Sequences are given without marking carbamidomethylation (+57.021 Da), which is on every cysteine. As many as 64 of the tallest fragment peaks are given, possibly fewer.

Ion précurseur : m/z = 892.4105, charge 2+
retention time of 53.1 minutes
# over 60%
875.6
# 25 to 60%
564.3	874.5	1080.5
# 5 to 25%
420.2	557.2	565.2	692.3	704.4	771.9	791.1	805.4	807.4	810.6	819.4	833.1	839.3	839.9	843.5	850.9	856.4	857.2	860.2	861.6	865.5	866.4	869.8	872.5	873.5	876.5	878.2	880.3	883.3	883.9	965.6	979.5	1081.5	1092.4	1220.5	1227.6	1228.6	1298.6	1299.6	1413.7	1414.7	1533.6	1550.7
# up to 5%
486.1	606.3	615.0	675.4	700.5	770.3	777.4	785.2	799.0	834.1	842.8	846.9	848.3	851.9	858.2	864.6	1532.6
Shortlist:
1. VAAEDAFDCLQSGSVSK, 99%
Mods: only the fixed ones
Error: -1.7 ppm
Matched intensity: 48%
Bond coverage: 12 of 16
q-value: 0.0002
Neutral mass: 1782.806 Da
Order not fixed by the main ion series: V1-A2, S12-G13, S14-V15, S16-K17
Fragment annotation: 420.2: y4 | 564.3: y6 | 692.3: y7 | 805.4: y8 | 965.6: y9 | 1080.5: y10 | 1227.6: y11 | 1298.6: y12 | 1413.7: y13 | 771.9: y14++ | 807.4: y15++ | 486.1: b5 | 557.2: b6 | 704.4: b7 | 819.4: b8 | 979.5: b9 | 1092.4: b10 | 1220.5: b11 | 1550.7: b15 | 1532.6: b15-H2O | 1533.6: b15-NH3 | 883.3: prec-H2O++ | 565.2: y6 iso1 | 1081.5: y10 iso1 | 1228.6: y11 iso1 | 1299.6: y12 iso1 | 1414.7: y13 iso1

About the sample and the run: Only two runs are present: one labelled as a control and one labelled 'PDSSalt', probably a salt treatment or a different sample type. The peptides come from proteins digested with trypsin. The technique used to fragment the peptides was CID. Fragment masses are of low resolution, good to about 0.5 m/z.